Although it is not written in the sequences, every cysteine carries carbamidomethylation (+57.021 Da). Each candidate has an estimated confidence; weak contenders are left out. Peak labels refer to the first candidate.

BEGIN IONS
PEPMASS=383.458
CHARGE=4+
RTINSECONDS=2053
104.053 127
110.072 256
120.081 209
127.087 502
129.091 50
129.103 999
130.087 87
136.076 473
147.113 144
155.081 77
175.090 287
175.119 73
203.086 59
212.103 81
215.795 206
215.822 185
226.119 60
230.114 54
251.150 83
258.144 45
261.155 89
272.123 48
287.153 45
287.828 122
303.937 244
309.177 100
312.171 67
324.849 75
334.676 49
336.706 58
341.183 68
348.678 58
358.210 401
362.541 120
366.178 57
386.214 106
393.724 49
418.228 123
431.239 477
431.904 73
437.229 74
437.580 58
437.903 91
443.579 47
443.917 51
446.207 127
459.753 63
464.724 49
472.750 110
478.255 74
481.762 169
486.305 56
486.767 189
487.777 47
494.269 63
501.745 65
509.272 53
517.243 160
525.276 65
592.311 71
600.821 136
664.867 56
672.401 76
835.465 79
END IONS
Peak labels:
* 104.053 = immonium M
* 110.072 = immonium H
* 129.103 = y1-H2O
* 130.087 = y1-NH3
* 136.076 = immonium Y
* 147.113 = y1
* 175.090 = a2
* 203.086 = b2
* 261.155 = y2
* 324.849 = y8(3+)
* 336.706 = y6(2+)
* 341.183 = y3-NH3
* 348.678 = b6(2+)
* 358.210 = y3
* 362.541 = y9(3+)
* 366.178 = int. DIH
* 443.579 = y11(3+)
* 443.917 = y11(3+) iso1
* 446.207 = b4
* 464.724 = b8-H2O(2+)
* 478.255 = y8-NH3(2+)
* 486.305 = y4
* 486.767 = y8(2+)
* 494.269 = int. KDIH
* 592.311 = y10-NH3(2+)
* 600.821 = y10(2+)
* 664.867 = y11(2+)
* 672.401 = y6
* 835.465 = y7
Suggested sequence: AMKDIHYSVKPNK
Assignment confidence: 99%
Mods: none | Chemical formula: C68H111N19O19S | Bonds covered: 10 of 12 | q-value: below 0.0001 | Observed mass: 1529.803 Da | Order not shown by the fragments: A1-M2, S8-V9

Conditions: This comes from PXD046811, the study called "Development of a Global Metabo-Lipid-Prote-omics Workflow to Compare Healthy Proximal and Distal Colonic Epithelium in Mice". The sample originates from Mus musculus. Conditions of this sample: genotype: wild type; health: healthy. Proteolysis was carried out with trypsin. Instrument = Q Exactive HF-X; fragmentation = HCD.